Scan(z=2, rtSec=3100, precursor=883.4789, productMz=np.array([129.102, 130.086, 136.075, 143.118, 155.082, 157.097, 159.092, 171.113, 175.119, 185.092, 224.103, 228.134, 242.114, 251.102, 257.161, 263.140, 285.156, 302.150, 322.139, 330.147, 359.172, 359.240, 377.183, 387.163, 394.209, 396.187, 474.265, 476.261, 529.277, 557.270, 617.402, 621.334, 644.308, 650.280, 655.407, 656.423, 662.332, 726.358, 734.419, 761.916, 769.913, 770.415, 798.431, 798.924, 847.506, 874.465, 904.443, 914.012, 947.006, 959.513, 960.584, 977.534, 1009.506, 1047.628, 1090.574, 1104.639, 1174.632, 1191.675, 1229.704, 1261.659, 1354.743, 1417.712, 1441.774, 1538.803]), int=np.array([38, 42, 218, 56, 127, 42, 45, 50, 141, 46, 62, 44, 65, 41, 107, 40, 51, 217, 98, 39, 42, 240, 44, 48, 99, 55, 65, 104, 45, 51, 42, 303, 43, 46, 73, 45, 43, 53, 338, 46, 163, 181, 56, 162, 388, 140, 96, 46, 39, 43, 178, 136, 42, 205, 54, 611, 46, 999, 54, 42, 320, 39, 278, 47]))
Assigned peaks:
* 175.12 = y1
* 359.24 = y3
* 474.27 = y4
* 621.33 = y5
* 734.42 = y6
* 847.51 = y7
* 960.58 = y8
* 1047.63 = y9
* 1104.64 = y10
* 1191.68 = y11
* 1354.74 = y12
* 1441.77 = y13
* 1538.80 = y14
* 769.91 = y14(2+)
* 798.43 = y15(2+)
* 171.11 = b2
* 228.13 = b3
* 1174.63 = y11-NH3
* 394.21 = b5-H2O
* 557.27 = b6-H2O
* 644.31 = b7-H2O
* 143.12 = a2
* 874.47 = precursor-H2O(2+)
* 155.08 = GP internal
* 157.10 = PS-CO internal
* 185.09 = PS internal
* 224.10 = GPS-H2O internal
* 242.11 = GPS internal
* 251.10 = SY internal
* 136.08 = imm(Y)
* 770.42 = y14(2+) iso1
Candidate sequences:
#1 GLGPSYSGSLLLFDALR 0.99
Modified residues: none
Theoretical neutral mass: 1764.9410 Da
Error: +1.3 ppm
Intensity explained: 73%
Backbone bonds with an ion: 14 of 16
Source protein: Adenylyltransferase and sulfurtransferase MOCS3 (MOCS3, O95396)
Position in protein: 266-282
Species: Homo sapiens
Order taken from the database: G1-L2, A15-L16

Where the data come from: Sample species: Homo sapiens. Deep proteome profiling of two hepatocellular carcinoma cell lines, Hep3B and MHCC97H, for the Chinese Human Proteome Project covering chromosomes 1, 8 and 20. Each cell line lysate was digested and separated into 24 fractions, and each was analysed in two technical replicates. Sample conditions: run type: fraction series; strain: Hep3B; material: cells; health: hepatocellular carcinoma; method: Q Exactive, data-dependent LC-MS/MS; fraction: fraction 18. Tandem mass spectra were obtained by HCD.